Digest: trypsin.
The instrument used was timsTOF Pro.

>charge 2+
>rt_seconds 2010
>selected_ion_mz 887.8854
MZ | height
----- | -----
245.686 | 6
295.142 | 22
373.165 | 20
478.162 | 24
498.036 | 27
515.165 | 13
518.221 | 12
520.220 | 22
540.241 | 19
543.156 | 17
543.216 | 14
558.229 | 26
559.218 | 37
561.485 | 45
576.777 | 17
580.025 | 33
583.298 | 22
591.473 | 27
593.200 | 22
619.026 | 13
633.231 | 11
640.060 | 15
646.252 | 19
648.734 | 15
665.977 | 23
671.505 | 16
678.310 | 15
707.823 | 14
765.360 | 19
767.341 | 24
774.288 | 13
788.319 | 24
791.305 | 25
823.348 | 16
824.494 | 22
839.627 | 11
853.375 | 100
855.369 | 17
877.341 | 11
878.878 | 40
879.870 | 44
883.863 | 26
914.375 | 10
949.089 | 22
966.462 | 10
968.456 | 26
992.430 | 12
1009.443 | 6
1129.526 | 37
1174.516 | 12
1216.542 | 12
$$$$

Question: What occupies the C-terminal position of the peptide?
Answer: It is arginine (R).

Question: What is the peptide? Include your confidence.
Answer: MDNPTSYISPESYDR
Assignment confidence: high

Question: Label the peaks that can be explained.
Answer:
  540.241 y_4
  853.375 y_7 +SPE
  966.462 y_8 +I
  1129.526 y_9 +Y
  1216.542 y_10 +S
  707.823 y_12²⁺ +PT
  559.218 b_5
  646.252 b_6 +S
  1009.443 b_9 +YIS
  791.305 b_7-H2O
  878.878 p-H2O²⁺

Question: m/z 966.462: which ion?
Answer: The m/z 966.462 peak is y_8, meaning the last 8 residues (ISPESYDR), charge 1+.

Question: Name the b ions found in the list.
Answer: b5, b6 and b9.

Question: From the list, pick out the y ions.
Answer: y4, y7, y8, y9, y10 and y12.